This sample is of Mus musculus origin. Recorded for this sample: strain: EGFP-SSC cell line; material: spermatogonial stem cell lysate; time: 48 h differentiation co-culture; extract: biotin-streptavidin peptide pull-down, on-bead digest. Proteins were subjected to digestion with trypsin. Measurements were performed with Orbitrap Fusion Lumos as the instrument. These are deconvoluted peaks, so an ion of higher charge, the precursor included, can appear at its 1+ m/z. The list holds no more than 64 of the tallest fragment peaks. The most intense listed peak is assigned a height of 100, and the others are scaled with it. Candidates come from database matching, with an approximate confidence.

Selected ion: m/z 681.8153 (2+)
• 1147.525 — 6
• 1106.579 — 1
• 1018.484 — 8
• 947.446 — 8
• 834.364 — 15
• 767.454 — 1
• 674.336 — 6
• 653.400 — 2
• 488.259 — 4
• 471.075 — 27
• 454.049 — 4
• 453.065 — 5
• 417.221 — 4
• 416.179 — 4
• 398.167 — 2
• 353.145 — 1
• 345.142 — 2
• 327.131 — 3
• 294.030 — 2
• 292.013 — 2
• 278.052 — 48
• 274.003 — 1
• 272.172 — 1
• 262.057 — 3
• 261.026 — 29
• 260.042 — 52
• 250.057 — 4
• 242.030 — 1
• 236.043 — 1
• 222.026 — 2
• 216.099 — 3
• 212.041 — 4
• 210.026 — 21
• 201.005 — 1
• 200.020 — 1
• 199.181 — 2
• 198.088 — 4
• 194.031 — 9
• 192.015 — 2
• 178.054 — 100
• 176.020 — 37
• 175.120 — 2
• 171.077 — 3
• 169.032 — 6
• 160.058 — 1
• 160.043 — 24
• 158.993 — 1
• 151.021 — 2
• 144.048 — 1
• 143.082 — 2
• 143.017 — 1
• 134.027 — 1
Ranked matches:
  (cam)-GTEALC(cam)WAGGQR (unlikely)
Observed mass: 1361.616 Da
Peak assignments:
- y7, 834.364
- y9, 1018.484
- y8, 947.446
- y6, 674.336
- y10, 1147.525
- b2-H2O, 198.088
- y4, 417.221
- y5, 488.259
- b4, 416.179
- b3-H2O, 327.131
- b2, 216.099
- b4-H2O, 398.167
- b3, 345.142
- y1, 175.120